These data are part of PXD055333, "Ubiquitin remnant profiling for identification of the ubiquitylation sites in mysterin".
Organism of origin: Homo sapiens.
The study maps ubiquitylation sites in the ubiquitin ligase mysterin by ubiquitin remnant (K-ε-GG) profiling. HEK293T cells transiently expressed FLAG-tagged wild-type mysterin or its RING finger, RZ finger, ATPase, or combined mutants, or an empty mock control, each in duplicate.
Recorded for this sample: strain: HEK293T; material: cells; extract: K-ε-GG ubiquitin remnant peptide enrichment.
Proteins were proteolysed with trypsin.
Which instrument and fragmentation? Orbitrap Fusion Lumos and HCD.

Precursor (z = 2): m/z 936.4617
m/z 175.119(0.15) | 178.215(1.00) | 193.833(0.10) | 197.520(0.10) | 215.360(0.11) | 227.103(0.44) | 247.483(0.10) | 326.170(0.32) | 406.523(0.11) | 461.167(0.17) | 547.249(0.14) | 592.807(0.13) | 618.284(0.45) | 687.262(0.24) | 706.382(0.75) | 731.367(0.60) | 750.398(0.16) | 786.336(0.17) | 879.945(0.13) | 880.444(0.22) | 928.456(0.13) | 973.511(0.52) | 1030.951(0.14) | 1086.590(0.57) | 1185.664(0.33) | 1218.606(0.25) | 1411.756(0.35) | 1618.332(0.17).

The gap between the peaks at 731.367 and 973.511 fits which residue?
Measured gap 242.144 versus residue mass 242.138: a match to lysine (K) with a diglycine remnant of ubiquitin.

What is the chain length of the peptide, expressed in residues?
A total of 15 residues.

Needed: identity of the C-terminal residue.
That is arginine (R).

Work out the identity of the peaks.
175.119 (y_1 +R) | 547.249 (y_4 +NEE) | 618.284 (y_5 +A) | 731.367 (y_6 +L) | 973.511 (y_7 +K[GG]) | 1086.590 (y_8 +L) | 1185.664 (y_9 +V) | 1411.756 (y_11 +PE) | 706.382 (y_11^2+) | 461.167 (b_4) | 687.262 (b_6 +PE) | 786.336 (b_7 +V) | 227.103 (PE internal) | 326.170 (PEV internal)

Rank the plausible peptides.
[Gln->pyro-Glu]-QDFSPEVLK[GG]LANEER
Est. probability: 0.99
Also possible: none

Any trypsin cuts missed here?
Zero.